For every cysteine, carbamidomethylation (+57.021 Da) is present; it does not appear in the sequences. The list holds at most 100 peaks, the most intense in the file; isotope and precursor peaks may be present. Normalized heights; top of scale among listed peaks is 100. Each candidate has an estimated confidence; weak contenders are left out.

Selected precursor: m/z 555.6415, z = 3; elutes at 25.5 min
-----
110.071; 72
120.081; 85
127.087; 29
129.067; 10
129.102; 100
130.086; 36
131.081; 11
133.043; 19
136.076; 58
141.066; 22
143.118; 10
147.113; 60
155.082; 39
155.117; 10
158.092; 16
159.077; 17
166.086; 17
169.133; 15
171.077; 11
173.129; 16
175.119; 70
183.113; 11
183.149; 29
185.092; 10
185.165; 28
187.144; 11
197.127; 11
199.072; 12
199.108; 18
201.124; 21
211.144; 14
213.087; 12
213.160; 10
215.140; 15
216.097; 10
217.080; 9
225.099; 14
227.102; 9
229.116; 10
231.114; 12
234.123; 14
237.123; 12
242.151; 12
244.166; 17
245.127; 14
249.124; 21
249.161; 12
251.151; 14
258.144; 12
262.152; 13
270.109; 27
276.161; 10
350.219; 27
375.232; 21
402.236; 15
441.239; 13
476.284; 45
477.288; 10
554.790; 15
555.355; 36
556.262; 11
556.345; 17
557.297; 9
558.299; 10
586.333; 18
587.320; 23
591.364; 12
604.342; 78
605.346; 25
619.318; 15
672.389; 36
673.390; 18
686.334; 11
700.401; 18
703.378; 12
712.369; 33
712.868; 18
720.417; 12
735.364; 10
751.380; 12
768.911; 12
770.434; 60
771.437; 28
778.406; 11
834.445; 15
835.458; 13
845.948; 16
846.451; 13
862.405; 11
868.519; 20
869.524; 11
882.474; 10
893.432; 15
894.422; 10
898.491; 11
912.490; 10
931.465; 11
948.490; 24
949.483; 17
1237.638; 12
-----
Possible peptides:
* VLHLQENNIQTISR, 99%
Molecular formula: C71H121N23O23
Calculated mass: 1663.9006 Da
From protein: Leucine-rich repeat transmembrane protein FLRT2 (FLRT2, O43155)
Protein positions: 113-126
Taxon: Homo sapiens
Precursor neutral mass: 1663.903 Da
Order taken from the database: V1-L2, L4-Q5, E6-N7
Explained peaks: y1 175.119, y2 262.152, y3 375.232, y4 476.284, y5 604.342, b2 213.160, b3 350.219, b5 591.364, b7 834.445, b8 948.490, y1-NH3 158.092, y2-NH3 245.127, y5-H2O 586.333, y5-NH3 587.320, y6-NH3 700.401, b6-NH3 703.378, b8-NH3 931.465, a2 185.165, imm(H) 110.071, y4 M+1 477.288, y5 M+1 605.346

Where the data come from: The sample originates from Homo sapiens. Recorded for this sample: strain: U2OS; material: cells; genotype: TMEM55B wild type-GFP expression (adenovirus); treatment: sodium arsenite; dose: 300 µM; time: 2 h; extract: GFP pull-down, gel band, chymotrypsin digest. MS instrument: Orbitrap Fusion Lumos | fragmentation: HCD.